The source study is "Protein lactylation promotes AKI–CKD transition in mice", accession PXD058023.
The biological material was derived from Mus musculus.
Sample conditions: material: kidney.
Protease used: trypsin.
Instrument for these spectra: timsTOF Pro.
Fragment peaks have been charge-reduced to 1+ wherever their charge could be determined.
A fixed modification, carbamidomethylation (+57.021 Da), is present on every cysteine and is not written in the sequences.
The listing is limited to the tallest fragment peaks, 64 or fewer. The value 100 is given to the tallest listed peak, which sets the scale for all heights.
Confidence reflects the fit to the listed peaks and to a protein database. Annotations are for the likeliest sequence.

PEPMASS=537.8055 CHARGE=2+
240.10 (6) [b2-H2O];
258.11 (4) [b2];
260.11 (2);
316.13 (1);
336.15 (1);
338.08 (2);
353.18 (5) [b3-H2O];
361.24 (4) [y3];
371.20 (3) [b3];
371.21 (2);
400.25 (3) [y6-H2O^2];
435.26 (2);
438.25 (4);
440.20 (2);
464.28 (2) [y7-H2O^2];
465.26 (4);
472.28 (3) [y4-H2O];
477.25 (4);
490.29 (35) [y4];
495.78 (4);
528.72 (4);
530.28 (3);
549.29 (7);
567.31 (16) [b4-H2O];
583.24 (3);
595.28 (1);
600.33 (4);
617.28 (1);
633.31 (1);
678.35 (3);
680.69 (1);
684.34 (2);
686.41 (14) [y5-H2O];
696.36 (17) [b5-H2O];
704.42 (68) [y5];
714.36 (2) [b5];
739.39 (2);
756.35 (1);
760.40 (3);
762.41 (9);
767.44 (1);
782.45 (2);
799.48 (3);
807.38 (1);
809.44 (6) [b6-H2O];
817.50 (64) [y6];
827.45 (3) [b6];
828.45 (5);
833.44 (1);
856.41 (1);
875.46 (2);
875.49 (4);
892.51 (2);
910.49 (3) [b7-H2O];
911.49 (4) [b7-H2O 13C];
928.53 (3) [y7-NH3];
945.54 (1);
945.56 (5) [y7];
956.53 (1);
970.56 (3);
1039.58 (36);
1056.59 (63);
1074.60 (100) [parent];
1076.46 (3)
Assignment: EQLK[hydroxyisobutyryl]ELTK 90%
PTMs: hydroxyisobutyrylation on K4
Calculated monoisotopic mass: 1073.5968 Da
Precursor mass error: -0.4 ppm
Explained intensity: 64%
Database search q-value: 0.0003
Protein's organism: Mus musculus